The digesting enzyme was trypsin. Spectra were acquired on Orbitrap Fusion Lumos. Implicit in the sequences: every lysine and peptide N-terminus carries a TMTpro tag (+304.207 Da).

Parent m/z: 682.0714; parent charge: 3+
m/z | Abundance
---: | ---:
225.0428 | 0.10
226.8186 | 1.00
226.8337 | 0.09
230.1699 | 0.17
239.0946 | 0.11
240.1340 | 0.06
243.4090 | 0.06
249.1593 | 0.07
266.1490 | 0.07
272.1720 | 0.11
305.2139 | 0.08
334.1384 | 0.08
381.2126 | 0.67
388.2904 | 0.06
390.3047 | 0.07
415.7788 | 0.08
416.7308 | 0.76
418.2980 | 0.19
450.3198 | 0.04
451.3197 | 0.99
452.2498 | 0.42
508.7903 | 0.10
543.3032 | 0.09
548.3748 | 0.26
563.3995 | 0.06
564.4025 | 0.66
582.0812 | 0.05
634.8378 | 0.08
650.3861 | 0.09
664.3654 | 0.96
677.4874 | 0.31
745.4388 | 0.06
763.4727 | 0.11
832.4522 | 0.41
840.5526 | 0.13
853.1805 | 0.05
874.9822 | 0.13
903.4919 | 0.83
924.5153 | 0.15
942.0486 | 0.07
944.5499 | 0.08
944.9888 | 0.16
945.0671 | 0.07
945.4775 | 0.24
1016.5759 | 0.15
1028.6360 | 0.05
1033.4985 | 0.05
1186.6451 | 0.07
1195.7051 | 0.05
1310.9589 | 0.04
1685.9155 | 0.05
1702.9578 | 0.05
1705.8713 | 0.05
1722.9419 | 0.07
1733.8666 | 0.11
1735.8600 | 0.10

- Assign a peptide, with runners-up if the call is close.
  IMDPAAISTYLLK
Probability correct: 0.99

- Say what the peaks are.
  y1 = 451.3197, y2 = 564.4025, y3 = 677.4874, y4 = 840.5526, y6 = 1028.6360, b1 = 418.2980, b3 = 664.3654, b5 = 832.4522, b6 = 903.4919, b7 = 1016.5759, b9-H2O = 1186.6451, a1 = 390.3047, internal PAA = 240.1340, whole tag = 305.2139

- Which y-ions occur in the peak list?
  y1, y2, y3, y4 and y6.